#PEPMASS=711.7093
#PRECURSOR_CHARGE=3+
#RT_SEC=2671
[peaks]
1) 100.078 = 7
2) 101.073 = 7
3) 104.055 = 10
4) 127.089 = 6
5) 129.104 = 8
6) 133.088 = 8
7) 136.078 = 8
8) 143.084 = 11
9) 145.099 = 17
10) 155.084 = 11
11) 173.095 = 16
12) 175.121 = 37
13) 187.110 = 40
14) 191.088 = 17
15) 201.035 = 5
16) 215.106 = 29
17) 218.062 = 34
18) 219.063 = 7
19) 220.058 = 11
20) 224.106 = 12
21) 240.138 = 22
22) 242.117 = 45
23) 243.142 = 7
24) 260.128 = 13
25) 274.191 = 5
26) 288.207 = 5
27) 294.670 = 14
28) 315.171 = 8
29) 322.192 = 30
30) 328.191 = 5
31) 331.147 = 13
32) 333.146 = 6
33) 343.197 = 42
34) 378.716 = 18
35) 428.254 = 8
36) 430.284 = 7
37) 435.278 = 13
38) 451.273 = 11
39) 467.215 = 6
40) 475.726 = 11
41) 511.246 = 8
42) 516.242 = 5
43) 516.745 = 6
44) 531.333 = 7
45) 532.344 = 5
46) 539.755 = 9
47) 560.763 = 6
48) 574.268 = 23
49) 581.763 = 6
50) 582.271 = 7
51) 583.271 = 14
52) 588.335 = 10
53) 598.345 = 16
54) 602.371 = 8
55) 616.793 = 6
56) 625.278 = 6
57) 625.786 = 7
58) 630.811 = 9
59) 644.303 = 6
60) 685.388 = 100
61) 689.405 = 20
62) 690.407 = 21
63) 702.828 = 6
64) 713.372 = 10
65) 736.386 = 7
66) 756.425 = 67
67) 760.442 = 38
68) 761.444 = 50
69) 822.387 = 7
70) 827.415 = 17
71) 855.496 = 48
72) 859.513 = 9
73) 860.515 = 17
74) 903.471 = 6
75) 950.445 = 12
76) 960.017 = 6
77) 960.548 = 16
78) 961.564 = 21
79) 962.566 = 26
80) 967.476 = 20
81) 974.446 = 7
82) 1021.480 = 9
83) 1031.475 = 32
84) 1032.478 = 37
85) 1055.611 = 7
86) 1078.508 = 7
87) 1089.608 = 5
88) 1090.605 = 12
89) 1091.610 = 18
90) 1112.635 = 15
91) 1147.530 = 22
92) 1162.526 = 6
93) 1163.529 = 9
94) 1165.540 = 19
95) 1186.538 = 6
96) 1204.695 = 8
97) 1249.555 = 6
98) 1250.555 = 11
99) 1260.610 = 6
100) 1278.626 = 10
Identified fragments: [(175.121, "y1"), (288.207, "y2"), (451.273, "y3"), (588.335, "y4"), (294.670, "y4^2"), (685.388, "y5"), (343.197, "y5^2"), (756.425, "y6"), (378.716, "y6^2"), (855.496, "y7"), (428.254, "y7^2"), (1055.611, "y9"), (1112.635, "y10"), (903.471, "y17^2"), (960.017, "y18^2"), (215.106, "b2"), (328.191, "b3"), (822.387, "b8"), (950.445, "b9"), (475.726, "b9^2"), (1021.480, "b10"), (511.246, "b10^2"), (1078.508, "b11"), (539.755, "b11^2"), (1165.540, "b12"), (583.271, "b12^2"), (1278.626, "b13"), (467.215, "b9-NH3^2"), (1147.530, "b12-H2O"), (574.268, "b12-H2O^2"), (1260.610, "b13-H2O"), (630.811, "b13-H2O^2"), (187.110, "a2"), (101.073, "immonium Q"), (136.078, "immonium Y")]
Putative IDs:
* DVLGDHANQAGSLVAPHYLR (firm)
Formula: C93H145N29O29 | Calculated mass: 2132.0763 Da | Share of listed intensity explained: 43% | Bond coverage: 14 of 19 | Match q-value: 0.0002 | Protein: Alanine--tRNA ligase (alaS, A0AAW8RDL1) | Protein positions: 581-600 | Organism: Carnobacterium divergens
Another precursor seems to contribute: ATSMGM[Oxidation]NDYIFR, charge 2, m/z 711.32; its peaks: b2 173.095, b3 260.128, y2 322.192, y3 435.278, y4 598.345, y5 713.372, y6 827.415, y8 1031.475, y9 1162.526, y10 1249.555

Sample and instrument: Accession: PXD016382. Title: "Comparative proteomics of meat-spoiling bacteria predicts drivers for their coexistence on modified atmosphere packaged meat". Conditions of this sample: material: bacterial cells; medium: meat simulation medium; time: exponential growth phase. Digestion enzyme: trypsin. Acquisition: HCD on Q Exactive HF-X.